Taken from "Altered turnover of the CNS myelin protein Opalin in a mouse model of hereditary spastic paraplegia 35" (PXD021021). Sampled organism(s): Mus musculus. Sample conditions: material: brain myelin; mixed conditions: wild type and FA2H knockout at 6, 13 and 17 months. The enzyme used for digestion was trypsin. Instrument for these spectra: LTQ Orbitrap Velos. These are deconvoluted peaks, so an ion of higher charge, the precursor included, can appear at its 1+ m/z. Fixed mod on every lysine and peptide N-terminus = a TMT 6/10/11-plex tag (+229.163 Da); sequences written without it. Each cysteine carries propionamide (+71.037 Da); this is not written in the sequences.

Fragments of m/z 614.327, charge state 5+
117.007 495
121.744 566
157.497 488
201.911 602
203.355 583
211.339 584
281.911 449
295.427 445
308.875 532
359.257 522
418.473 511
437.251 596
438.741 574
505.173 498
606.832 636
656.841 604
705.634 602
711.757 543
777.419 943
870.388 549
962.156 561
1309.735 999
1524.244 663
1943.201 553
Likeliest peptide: STEATLSFGYLDPFPPEERPEVK
Match confidence: 60%
Runners-up: nothing close
Peak annotations: 437.251: y9+++; 606.832: y8++; 777.419: y11++; 1309.735: y9+